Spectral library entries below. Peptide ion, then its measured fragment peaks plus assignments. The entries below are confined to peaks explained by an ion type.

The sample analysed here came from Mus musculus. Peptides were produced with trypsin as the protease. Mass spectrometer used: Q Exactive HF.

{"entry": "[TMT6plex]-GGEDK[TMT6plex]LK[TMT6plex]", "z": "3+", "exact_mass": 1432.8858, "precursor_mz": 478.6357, "mz_values": [230.170,287.192,376.276,423.812,445.261,473.256,489.359,529.816,588.283], "intensity_values": [1.00,0.02,0.30,0.07,0.02,0.03,0.08,0.02,0.16], "ann": ["whole tag","b1","y1","y3++","a3","b3","y2","b6++","b4"]}
Conf.: secure, 99%

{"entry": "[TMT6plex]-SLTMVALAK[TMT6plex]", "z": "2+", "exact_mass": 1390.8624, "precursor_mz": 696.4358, "mz_values": [230.170,289.207,317.202,376.276,402.291,430.286,447.313,531.334,560.396,631.434,662.375,761.441,832.479], "intensity_values": [1.00,0.06,0.11,0.78,0.02,0.08,0.10,0.11,0.07,0.06,0.11,0.10,0.09], "ann": ["whole tag","a1","b1","y1","a2","b2","y2","b3","y3","y4","b4","b5","b6"]}
Conf.: secure, 99%

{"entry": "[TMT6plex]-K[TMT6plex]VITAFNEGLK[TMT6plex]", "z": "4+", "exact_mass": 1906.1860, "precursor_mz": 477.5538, "mz_values": [120.081,216.098,226.082,230.170,244.093,262.119,294.218,343.752,359.249,376.276,400.294,441.813,450.818,486.337,489.360,528.372,546.381,559.871,587.429,616.893,657.414,672.901,675.424,681.414,686.497,799.581,900.629,971.665], "intensity_values": [0.60,0.02,0.05,0.33,0.04,0.04,0.09,0.23,0.03,1.00,0.34,0.20,0.70,0.62,0.19,0.02,0.33,0.17,0.06,0.16,0.03,0.05,0.04,0.02,0.03,0.04,0.04,0.06], "ann": ["immonium F","int NE-CO","int NE-H2O","whole tag","int NE","int FN","b1++","b2++","y1-NH3","y1","b3++","b4-H2O++","b4++","b5++","y2","y3-H2O","y3","b6++","b1","b7++","y4-H2O","b8-NH3++","y4","b8++","b2","b3","b4","b5"]}
Conf.: secure, 99%

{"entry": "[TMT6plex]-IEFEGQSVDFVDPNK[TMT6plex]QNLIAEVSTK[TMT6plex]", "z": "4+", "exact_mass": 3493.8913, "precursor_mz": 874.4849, "mz_values": [120.081,186.087,230.170,343.255,376.276,472.296,477.323,564.355,569.360,619.365,663.424,720.413,748.407,792.467,805.428,811.461,863.505,933.487,1002.508,1020.519,1234.615,1235.617], "intensity_values": [0.56,0.11,1.00,0.09,0.59,0.33,0.38,0.79,0.13,0.29,0.28,0.09,0.76,0.10,0.32,0.15,0.17,0.48,0.16,0.15,0.14,0.15], "ann": ["immonium F","int GQ","whole tag","b1","y1","b2","y2","y3","int PNK[TMT6plex]","b3","y4","a4","b4","y5","b5","int PNK[TMT6plex]QN","y6","b6","b7-H2O","b7","b9","b9 13C"]}
Conf.: probable, 90%

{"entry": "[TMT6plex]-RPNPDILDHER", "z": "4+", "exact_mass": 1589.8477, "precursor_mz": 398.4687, "mz_values": [158.093,175.119,212.103,213.087,221.114,230.170,253.093,267.109,286.151,287.135,299.187,304.162,347.714,405.227,424.194,441.221,461.769,466.297,538.239,556.248,575.824,580.341,651.322,669.332,809.446], "intensity_values": [0.05,0.33,0.03,0.08,0.09,0.22,0.07,0.03,0.02,0.02,0.13,0.15,0.03,1.00,0.02,0.19,0.05,0.02,0.02,0.07,0.03,0.11,0.02,0.03,0.06], "ann": ["y1-NH3","y1","int PN","int PD","y3++","whole tag","int DH","int HE","y2-H2O","y2-NH3","b3++","y2","b4++","b5++","y3-NH3","y3","b6++","b2-NH3","y4-H2O","y4","b8++","b3-NH3","y5-H2O","y5","b5"]}
Conf.: secure, 99%